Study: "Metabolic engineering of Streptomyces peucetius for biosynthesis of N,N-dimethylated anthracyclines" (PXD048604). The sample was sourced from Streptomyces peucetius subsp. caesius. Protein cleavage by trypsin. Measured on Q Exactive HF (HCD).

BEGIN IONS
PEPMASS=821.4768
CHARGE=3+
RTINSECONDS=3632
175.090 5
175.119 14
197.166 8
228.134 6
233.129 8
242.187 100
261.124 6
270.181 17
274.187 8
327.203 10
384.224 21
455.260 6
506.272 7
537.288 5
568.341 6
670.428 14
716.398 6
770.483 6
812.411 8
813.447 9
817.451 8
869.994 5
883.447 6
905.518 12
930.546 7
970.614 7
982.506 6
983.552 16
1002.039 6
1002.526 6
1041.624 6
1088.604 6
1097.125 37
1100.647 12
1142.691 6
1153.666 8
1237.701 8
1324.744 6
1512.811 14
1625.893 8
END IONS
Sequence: [Carbamidomethyl]-VLGGLGVAIISTSHGLLTGQQAGKK [strong, 85%]
Formula: C108H188N32O33 | Calculated mass: 2461.4017 Da | Precursor error: +2.8 ppm | Intensity explained: 69% | Bond coverage: 15 of 24 | Residues whose order the peaks leave open: G6-V7, S11-T12, G15-L16, G19-K25
Annotation: 228.13 [LGG internal] | 242.19 [a2] | 270.18 [b2] | 327.20 [b3] | 384.22 [b4] | 716.40 [y7] | 813.45 [y16 2+] | 817.45 [y8] | 869.99 [y17 2+] | 905.52 [y18 2+] | 930.55 [y9] | 983.55 [y20 2+] | 1088.60 [y23-NH3 2+] | 1097.13 [y23 2+] | 1100.65 [y11] | 1153.67 [y24 2+] | 1237.70 [y12] | 1324.74 [y13] | 1512.81 [y15] | 1625.89 [y16]